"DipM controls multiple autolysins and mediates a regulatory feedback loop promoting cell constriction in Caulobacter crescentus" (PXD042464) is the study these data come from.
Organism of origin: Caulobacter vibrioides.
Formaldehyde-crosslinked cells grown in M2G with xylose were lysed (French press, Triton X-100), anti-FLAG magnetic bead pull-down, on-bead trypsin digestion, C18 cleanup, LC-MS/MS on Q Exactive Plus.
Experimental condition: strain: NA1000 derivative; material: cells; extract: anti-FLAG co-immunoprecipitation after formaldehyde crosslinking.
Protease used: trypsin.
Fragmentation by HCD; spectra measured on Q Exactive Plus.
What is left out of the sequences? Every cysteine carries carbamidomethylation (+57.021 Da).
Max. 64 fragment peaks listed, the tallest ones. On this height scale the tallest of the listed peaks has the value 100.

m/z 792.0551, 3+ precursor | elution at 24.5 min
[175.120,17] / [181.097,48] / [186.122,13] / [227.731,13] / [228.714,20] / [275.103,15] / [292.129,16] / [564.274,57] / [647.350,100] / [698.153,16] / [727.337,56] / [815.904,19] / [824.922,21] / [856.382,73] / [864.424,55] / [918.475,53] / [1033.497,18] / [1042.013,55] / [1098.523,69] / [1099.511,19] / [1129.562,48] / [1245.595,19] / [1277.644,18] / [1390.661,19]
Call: YQEEGRPAVVFGGKEYGTGSSR (prob. 0.90)
Modifications: none
Theoretical neutral mass: 2373.1349 Da
Mass error: +3.6 ppm
Cleavages seen: 8 of 21
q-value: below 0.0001
Protein match: Aconitate hydratase (acnA, A0A0H3CE29)
Residues: 759-780
Species: Caulobacter vibrioides
Neutral mass: 2373.143 Da
Residues whose order the peaks leave open: Y1-Q2, E3-V10, G17-S21
Matched peaks:
y1	175.120
b2-NH3	275.103
b2	292.129
y6	564.274
y7	727.337
b15-NH3 2+	815.904
y8	856.382
y20-NH3 2+	1033.497
y20 2+	1042.013
y11	1098.523
b10	1129.562
y12	1245.595
b13	1390.661